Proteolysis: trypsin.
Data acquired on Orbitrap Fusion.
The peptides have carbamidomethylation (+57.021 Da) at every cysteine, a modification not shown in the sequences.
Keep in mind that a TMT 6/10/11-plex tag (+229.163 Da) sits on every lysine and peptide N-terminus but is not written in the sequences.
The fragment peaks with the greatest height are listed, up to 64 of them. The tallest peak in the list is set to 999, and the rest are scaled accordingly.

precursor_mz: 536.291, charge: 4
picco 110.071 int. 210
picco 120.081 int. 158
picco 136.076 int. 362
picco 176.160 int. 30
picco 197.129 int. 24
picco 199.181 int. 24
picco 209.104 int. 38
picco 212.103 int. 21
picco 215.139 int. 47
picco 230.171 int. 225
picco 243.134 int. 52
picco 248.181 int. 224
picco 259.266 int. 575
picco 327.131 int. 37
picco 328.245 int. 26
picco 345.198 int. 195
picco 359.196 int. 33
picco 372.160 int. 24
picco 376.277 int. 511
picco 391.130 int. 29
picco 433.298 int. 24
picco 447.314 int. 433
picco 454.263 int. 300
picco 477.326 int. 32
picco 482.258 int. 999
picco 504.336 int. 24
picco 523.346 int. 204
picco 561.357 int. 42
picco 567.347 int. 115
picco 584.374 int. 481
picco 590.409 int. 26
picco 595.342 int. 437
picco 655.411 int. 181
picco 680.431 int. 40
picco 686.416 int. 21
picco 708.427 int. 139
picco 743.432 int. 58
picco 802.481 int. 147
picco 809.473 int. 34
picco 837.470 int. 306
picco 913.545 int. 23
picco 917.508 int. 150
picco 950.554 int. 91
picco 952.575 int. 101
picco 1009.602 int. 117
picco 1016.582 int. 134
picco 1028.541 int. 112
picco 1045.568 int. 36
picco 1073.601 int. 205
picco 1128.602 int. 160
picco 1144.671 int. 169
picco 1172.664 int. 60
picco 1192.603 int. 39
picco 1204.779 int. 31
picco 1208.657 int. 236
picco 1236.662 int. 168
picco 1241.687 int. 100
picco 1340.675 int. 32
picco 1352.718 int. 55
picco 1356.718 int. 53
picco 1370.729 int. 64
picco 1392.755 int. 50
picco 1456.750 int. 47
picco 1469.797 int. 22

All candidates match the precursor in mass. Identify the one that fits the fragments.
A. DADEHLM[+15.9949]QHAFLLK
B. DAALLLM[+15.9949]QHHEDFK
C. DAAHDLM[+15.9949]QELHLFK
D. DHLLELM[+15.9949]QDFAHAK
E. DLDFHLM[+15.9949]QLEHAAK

Which one? D, DHLLELM[+15.9949]QDFAHAK.

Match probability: 0.99
Annotation: H immonium at 110.071; F immonium at 120.081; internal-AH at 209.104; internal-LE-CO at 215.139; whole tag at 230.171; internal-LE at 243.134; b1+ at 345.198; y1+ at 376.277; internal-M[+15.9949]QD at 391.130; y2+ at 447.314; a2+ at 454.263; b2+ at 482.258; a3+ at 567.347; y3+ at 584.374; b3+ at 595.342; y4+ at 655.411; a4+ at 680.431; b4+ at 708.427; y5+ at 802.481; a5+ at 809.473; b5+ at 837.470; y6+ at 917.508; b6+ at 950.554; y7-NH3+ at 1028.541; y7+ at 1045.568; y8-CH4SO+ at 1128.602; y8+ at 1192.603; y9-CH4SO+ at 1241.687; b9+ at 1340.675; y10-CH4SO+ at 1370.729